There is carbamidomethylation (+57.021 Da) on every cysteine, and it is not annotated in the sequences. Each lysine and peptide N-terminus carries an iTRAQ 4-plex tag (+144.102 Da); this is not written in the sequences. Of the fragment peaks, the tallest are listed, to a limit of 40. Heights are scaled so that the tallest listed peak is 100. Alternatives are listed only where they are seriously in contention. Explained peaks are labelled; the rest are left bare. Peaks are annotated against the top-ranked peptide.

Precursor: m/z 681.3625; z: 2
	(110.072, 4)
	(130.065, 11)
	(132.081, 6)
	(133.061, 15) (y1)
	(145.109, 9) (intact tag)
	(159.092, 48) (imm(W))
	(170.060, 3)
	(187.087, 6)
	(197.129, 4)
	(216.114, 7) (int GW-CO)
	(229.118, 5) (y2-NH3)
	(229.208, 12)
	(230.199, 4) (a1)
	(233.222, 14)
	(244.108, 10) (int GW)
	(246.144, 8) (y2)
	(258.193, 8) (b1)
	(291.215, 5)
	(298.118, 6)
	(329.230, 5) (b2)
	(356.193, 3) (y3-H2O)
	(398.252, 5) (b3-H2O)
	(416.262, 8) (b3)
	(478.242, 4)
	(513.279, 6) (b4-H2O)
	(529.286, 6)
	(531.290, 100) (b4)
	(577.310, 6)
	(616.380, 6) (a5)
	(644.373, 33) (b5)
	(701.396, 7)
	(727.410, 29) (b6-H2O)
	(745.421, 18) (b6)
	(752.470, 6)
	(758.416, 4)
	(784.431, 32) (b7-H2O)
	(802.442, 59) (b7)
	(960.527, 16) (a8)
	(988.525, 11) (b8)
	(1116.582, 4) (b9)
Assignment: LASDLTGWQLN
Match probability: 0.99
Calculated mass: 1360.7109 Da
Error: -0.3 ppm
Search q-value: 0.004
Source protein: Transcription termination/antitermination protein NusA (nusA, A0AB74EQW2)
Taxon: Neisseria gonorrhoeae
Stretches of unproven order: none

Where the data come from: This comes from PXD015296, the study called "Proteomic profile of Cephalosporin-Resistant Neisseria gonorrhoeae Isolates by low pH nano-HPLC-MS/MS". Species: Neisseria gonorrhoeae. The sample: material: cells; medium: GC agar; time: 20 h growth; extract: whole-cell lysate, tryptic peptides; itraq channels: reference strain ATCC 49226 (114) and three cephalosporin-resistant clinical isolates (115, 116, 117). The protease used was trypsin. Analysis was carried out on Q Exactive.